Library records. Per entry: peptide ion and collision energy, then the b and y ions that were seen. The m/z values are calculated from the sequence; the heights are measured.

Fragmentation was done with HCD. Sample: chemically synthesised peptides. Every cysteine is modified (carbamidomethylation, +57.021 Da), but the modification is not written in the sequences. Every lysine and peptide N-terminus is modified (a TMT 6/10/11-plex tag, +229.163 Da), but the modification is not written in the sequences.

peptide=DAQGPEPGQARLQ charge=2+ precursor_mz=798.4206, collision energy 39
147.076;11 (y1) | 260.160;9 (y2) | 345.197;100 (b1) | 416.234;39 (b2) | 487.299;7 (y4) |
544.293;44 (b3) | 601.314;29 (b4) | 615.357;2 (y5) | 668.844;15 (b11 2+) | 672.379;3 (y6) |
698.367;6 (b5) | 725.386;3 (b12 2+) | 769.432;60 (y7) | 827.410;41 (b6) | 898.474;2 (y8) |
981.484;3 (b8) | 995.527;8 (y9) | 1052.548;16 (y10) | 1109.542;3 (b9) | 1180.607;6 (y11) |
1251.644;23 (y12)

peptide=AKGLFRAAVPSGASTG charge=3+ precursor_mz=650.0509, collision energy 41
177.087;100 (y2) | 264.119;9 (y3) | 301.207;12 (b1) | 329.736;5 (b2 2+) | 358.247;4 (b3 2+) |
414.789;9 (b4 2+) | 488.323;8 (b5 2+) | 566.374;20 (b6 2+) | 576.262;7 (y7) | 601.892;14 (b7 2+) |
637.411;78 (b8 2+) | 658.465;5 (b2) | 686.945;71 (b9 2+) | 735.471;7 (b10 2+) | 778.987;25 (b11 2+) |
807.498;99 (b12 2+) | 843.017;24 (b13 2+) | 886.533;7 (b14 2+) | 975.639;4 (b5) | 1372.883;6 (b9)

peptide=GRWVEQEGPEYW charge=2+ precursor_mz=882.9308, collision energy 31
205.097;8 (y1) | 368.160;16 (y2) | 443.293;3 (b2) | 493.274;4 (b6 2+) | 557.796;17 (b7 2+) |
586.307;13 (b8 2+) | 594.256;5 (y4) | 634.833;10 (b9 2+) | 651.277;4 (y5) | 699.354;100 (b10 2+) |
728.440;3 (b4) | 780.886;48 (b11 2+) | 857.483;10 (b5) | 985.542;5 (b6) | 1114.584;10 (b7) |
1171.606;7 (b8) | 1397.701;7 (b10)